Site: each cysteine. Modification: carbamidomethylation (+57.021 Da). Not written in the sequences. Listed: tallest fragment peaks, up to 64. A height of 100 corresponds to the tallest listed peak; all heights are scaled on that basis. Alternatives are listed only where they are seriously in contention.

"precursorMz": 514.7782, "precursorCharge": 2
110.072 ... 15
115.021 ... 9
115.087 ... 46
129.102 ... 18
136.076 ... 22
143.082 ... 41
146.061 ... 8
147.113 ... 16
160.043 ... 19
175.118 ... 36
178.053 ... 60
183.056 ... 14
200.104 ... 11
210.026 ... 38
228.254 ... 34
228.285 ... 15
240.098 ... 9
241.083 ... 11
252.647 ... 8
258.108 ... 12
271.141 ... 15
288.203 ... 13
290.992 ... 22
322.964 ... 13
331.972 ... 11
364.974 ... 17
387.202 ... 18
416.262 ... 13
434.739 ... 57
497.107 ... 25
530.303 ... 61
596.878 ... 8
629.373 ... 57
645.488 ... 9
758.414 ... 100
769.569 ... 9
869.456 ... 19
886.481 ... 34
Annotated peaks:
175.118	y1
288.203	y2
416.262	y3
530.303	y4
629.373	y5
758.414	y6
886.481	y7
143.082	b2
271.141	b3
869.456	y7-NH3
434.739	y7-H2O^2
115.087	a2
200.104	int AQ
240.098	int QE-H2O
258.108	int QE
Likeliest peptide: AAQEVNQLR
Confidence: 99%
Mods: none | Chemical formula: C42H73N15O15 | Error: +0.8 ppm | Matched intensity: 56% | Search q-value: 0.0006 | Stretches of unproven order: none

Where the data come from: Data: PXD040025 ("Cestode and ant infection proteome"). Species of origin: Temnothorax nylanderi. Haemolymph in ammonium bicarbonate, reduced (DTT), alkylated (iodoacetamide), LysC/trypsin digested, C18 StageTip; nanoLC 50 cm C18, 90 min gradient, Orbitrap Exploris 480 Top20 DDA with HCD. Proteins were digested with trypsin. Precursors were fragmented using HCD.